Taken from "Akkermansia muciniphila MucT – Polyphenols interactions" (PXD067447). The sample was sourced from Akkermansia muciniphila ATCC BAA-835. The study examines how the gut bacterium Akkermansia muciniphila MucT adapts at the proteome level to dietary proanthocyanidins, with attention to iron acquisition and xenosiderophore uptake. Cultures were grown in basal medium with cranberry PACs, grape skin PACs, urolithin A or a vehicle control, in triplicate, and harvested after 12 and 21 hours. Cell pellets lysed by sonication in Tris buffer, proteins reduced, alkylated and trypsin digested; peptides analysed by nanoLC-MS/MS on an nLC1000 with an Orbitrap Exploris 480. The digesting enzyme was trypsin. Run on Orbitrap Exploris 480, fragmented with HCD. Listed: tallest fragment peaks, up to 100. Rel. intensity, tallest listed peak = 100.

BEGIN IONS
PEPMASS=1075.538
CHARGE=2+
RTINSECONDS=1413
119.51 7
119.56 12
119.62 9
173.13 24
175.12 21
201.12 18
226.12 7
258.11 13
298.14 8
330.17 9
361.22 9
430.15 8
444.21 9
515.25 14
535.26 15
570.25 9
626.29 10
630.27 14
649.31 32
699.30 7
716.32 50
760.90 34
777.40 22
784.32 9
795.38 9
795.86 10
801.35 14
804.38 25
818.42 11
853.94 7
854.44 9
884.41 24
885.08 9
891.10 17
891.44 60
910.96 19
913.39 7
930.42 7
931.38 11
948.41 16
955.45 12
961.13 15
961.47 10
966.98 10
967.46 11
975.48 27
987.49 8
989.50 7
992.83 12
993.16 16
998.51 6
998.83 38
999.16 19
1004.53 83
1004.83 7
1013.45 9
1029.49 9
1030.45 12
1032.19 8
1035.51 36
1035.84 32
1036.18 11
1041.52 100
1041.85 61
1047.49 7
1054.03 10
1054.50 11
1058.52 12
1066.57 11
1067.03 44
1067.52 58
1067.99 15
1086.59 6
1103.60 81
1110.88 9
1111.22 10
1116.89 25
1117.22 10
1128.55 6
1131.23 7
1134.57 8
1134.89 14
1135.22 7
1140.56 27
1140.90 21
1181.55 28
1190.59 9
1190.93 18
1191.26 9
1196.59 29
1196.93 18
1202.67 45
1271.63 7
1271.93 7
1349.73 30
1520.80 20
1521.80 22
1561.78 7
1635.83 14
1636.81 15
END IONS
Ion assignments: 175.12: y1; 361.22: y3; 535.26: y4; 649.31: y5; 777.40: y6; 891.44: y7; 1004.53: y8; 1103.60: y9; 1202.67: y10; 1349.73: y11; 1520.80: y13; 760.90: y13(2+); 1635.83: y14; 818.42: y14(2+); 853.94: y15(2+); 910.96: y16(2+); 975.48: y17(2+); 201.12: b2; 330.17: b3; 444.21: b4; 515.25: b5; 630.27: b6; 948.41: b9; 784.32: b8-NH3; 931.38: b9-NH3; 1030.45: b10-NH3; 173.13: a2; 430.15: int. ENAD; 1521.80: y13 M+1
Likeliest peptide: TVENADGNFVVLNKNC[Propionamide]SVR (90%)
Calculated monoisotopic mass: 2149.0586 Da
Cleavages seen: 15 of 18
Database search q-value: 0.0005
Taxon: Akkermansia muciniphila
Precursor neutral mass: 2149.061 Da